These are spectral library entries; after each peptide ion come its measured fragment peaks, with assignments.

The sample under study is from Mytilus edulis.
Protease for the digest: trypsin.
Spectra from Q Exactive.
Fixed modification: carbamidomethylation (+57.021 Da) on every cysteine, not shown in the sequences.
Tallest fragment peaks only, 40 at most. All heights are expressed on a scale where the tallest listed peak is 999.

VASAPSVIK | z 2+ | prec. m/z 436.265
70.065 118 P immonium
72.081 999 V immonium
84.081 108 K-NH3 immonium
86.096 260 L/I immonium
110.071 32
120.080 77
129.102 161 y1-H2O
130.085 26 y1-NH3
131.081 25 AS-CO internal
136.075 14
143.117 419 a2
147.112 63 y1
159.076 33 AS internal
167.081 48 PS-H2O internal
171.112 216 b2
175.118 46
185.092 43 PS internal
185.164 25
233.164 27
240.133 46 b3-H2O
258.143 44 b3
260.195 83 y2
266.148 84 PSV-H2O internal
272.177 50 y5++
284.159 106 PSV internal
359.262 23 y3
369.248 41
397.242 33 PSVI internal
406.206 39
424.216 69
442.229 23
495.255 15 b6-H2O
543.348 267 y5
547.243 57
611.241 26
614.380 51 y6
659.347 28
694.308 37
701.416 227 y7
772.454 111 y8
ID confidence: 99%

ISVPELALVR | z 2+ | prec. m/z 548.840
84.045 80 E-H2O immonium
84.081 266
86.097 711 L/I immonium
101.071 40
102.055 47 E immonium
110.071 67
120.081 155
129.102 225
130.065 37
130.086 64
136.075 59
143.118 69
147.112 86
173.128 108 a2
175.119 116 y1
183.112 115 b2-H2O
187.144 72
197.128 45 VP internal
199.107 102 PE-CO internal
201.123 209 b2
215.139 49
227.102 154 PE internal
244.165 45
258.161 51
260.197 47
282.181 91 b3-H2O
340.184 59 PEL internal
387.270 41 y3
399.247 339 y7++
411.223 43 PELA internal
458.309 111 y4
571.391 307 y5
700.434 181 y6
769.408 55
797.486 999 y7
811.453 45
854.485 63
882.490 73
896.554 75 y8
983.576 125
ID confidence: 99%

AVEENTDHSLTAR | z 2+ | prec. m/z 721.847
102.055 50 E immonium
110.071 73 H immonium
129.102 105
143.117 357 a2
171.112 202 b2
175.118 261 y1
197.128 73
233.131 147
234.144 191
246.155 49 y2
261.126 188
271.175 58
286.102 51
304.112 48
310.210 57
338.181 483 HSL internal
347.203 75 y3
349.170 187
374.209 169
425.237 56
460.287 60 y4
462.253 186
489.237 129
508.254 55
547.319 182 y5
607.321 209
627.792 79 y11-H2O++
628.286 79 y11-NH3++
631.351 104
636.790 106 y11++
640.362 61
658.374 999
684.377 247 y6
704.338 86
799.407 96 y7
900.450 91 y8
1014.487 137 y9
1105.453 224
1143.537 95 y10
1272.574 112 y11
ID confidence: 99%

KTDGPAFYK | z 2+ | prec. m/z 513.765
72.081 53
84.045 182
84.081 999 K-NH3 immonium
86.096 77
101.071 127
101.107 57 a1
102.055 103
110.071 283
120.080 112 F immonium
129.102 683 y1-H2O
130.086 229 y1-NH3
136.075 206 Y immonium
147.112 271 y1
159.112 53
175.118 64
195.075 56
209.138 50
213.086 54
218.148 85
231.096 92
237.133 68
241.081 101
296.148 51
310.175 112 y2
324.145 99
341.142 53 DGPA internal
369.139 114
404.227 132
457.243 62 y3
504.747 66
541.286 127
605.268 87
640.349 61
682.352 148 y6
717.352 68 b7
751.375 60
791.365 58
797.380 110 y7
880.416 51 b8
898.427 154 y8
ID confidence: 99%